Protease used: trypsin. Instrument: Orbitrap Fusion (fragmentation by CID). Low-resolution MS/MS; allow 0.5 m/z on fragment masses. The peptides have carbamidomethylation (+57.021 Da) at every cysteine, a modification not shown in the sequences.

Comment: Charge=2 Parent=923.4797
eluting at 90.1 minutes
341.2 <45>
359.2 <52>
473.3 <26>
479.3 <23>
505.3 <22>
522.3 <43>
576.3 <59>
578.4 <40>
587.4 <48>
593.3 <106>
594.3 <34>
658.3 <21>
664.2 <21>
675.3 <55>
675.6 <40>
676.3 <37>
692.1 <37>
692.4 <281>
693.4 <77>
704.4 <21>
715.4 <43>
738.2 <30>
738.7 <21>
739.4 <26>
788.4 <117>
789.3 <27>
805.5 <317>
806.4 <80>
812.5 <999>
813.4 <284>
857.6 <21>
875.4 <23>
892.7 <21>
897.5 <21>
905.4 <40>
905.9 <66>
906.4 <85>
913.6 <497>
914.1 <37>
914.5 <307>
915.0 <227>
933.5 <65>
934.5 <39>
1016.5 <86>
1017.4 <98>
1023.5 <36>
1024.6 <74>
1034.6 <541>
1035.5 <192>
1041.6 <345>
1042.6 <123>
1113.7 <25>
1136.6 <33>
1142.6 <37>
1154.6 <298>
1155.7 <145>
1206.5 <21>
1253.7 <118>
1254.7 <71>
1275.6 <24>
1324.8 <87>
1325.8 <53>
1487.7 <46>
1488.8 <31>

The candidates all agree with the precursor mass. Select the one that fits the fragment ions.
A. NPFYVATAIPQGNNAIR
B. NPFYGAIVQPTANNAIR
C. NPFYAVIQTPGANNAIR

The answer is C, NPFYAVIQTPGANNAIR. b and y ions matched: 8 for A, 7 for B and 18 for C.

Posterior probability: 99%
Peaks accounted for: 359.2 -> b3+, 473.3 -> y4+, 505.3 -> b4-NH3+, 522.3 -> b4+, 576.3 -> b5-NH3+, 587.4 -> y5+, 593.3 -> b5+, 594.3 -> b5+ 13C, 658.3 -> y6+, 692.4 -> b6+, 693.4 -> b6+ 13C, 715.4 -> y7+, 788.4 -> b7-NH3+, 789.3 -> b7-NH3+ 13C, 805.5 -> b7+, 806.4 -> b7+ 13C, 812.5 -> y8+, 813.4 -> y8+ 13C, 913.6 -> y9+, 933.5 -> b8+, 934.5 -> b8+ 13C, 1016.5 -> b9-H2O+, 1017.4 -> b9-NH3+, 1024.6 -> y10-NH3+, 1034.6 -> b9+, 1035.5 -> b9+ 13C, 1041.6 -> y10+, 1042.6 -> y10+ 13C, 1113.7 -> b10-H2O+, 1136.6 -> y11-H2O+, 1154.6 -> y11+, 1155.7 -> y11+ 13C, 1253.7 -> y12+, 1254.7 -> y12+ 13C, 1324.8 -> y13+, 1325.8 -> y13+ 13C